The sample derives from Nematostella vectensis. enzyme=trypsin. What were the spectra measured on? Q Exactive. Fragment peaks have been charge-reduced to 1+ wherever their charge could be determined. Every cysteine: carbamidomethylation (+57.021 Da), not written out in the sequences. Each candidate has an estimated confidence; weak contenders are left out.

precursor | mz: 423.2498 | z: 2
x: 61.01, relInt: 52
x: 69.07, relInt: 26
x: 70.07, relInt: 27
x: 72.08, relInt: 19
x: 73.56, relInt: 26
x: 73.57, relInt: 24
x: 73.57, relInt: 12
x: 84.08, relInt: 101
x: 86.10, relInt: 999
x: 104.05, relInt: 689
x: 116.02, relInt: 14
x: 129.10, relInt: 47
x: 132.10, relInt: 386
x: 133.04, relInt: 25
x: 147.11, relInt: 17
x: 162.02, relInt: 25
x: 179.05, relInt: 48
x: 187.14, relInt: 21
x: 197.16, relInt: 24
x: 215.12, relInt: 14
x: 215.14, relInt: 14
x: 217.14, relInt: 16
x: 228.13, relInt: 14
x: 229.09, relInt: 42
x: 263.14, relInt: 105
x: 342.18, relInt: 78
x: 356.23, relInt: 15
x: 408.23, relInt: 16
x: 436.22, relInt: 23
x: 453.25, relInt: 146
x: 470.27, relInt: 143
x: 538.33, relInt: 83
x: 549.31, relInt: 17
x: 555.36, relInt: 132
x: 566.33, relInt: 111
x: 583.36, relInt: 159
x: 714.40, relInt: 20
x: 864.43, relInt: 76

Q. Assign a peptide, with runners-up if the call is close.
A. KLNNIML
Certainty: 95%

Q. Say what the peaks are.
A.
86.10 Imm-L/I
104.05 Imm-M
132.10 y1
583.36 b5
453.25 b4-NH3
470.27 b4
555.36 a5
566.33 b5-NH3
263.14 y2
84.08 Imm-K-NH3
342.18 internal LNN
229.09 internal NN
714.40 b6
356.23 b3
228.13 internal LN

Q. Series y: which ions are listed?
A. y1 and y2.

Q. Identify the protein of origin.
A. Uncharacterized protein (NEMVEDRAFT_v1g236748, A7RYG0), residues 470 to 476.